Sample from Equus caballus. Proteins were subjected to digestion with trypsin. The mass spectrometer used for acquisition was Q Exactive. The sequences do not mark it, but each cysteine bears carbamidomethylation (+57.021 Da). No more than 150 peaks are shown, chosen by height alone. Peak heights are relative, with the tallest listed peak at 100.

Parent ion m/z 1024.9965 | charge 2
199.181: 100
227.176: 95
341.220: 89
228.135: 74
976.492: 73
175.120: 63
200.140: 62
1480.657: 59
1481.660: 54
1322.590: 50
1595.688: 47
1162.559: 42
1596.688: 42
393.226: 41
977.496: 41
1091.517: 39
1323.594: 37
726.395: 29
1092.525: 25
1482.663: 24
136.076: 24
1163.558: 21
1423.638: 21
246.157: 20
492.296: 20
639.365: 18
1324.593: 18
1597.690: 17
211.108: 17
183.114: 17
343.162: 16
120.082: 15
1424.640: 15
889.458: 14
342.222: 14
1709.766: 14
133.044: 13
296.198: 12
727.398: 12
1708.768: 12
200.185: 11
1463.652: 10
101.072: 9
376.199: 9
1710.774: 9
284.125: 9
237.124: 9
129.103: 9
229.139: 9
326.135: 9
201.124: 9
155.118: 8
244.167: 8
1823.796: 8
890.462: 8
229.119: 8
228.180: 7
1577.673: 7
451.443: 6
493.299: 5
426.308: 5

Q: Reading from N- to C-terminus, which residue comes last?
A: The residue is arginine (R).

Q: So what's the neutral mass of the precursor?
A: From (m/z − 1.00728) × 2 we get 2047.978 Da.

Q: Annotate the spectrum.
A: 120.082 Imm-F, 133.044 Imm-C(cam), 136.076 Imm-Y, 175.120 y(1)+, 199.181 a(2)+, 200.140 int LN-CO, 200.185 a(2)+ M+1, 201.124 int LD-CO, 227.176 b(2)+, 228.135 int LN, 228.180 b(2)+ M+1, 229.119 int LD, 229.139 int LN M+1, 246.157 y(2)+, 341.220 b(3)+, 342.222 b(3)+ M+1, 343.162 int NLD, 376.199 y(3)-NH3+, 393.226 y(3)+, 492.296 y(4)+, 493.299 y(4)+ M+1, 639.365 y(5)+, 726.395 y(6)+, 727.398 y(6)+ M+1, 889.458 y(7)+, 890.462 y(7)+ M+1, 976.492 y(8)+, 977.496 y(8)+ M+1, 1091.517 y(9)+, 1092.525 y(9)+ M+1, 1162.559 y(10)+, 1163.558 y(10)+ M+1, 1322.590 y(11)+, 1323.594 y(11)+ M+1, 1324.593 y(11)+ M+2, 1423.638 y(12)+, 1424.640 y(12)+ M+1, 1480.657 y(13)+, 1481.660 y(13)+ M+1, 1482.663 y(13)+ M+2, 1577.673 y(14)-H2O+, 1595.688 y(14)+, 1596.688 y(14)+ M+1, 1597.690 y(14)+ M+2, 1708.768 y(15)+, 1709.766 y(15)+ M+1, 1710.774 y(15)+ M+2

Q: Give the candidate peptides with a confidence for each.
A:
1) LLNLDGTCADSYSFVFAR (near certain)

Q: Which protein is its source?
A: Retinol-binding protein 4 (RBP4, Q28369), residues 140 to 157; it is shared, with other genes numbering 1.

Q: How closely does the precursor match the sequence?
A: theoretical_mz=1024.9909; error=+5.4 ppm.

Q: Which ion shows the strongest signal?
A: The signal at m/z 199.181 is annotated a(2)+: the first 2 residues (LL), charge 1+, minus CO.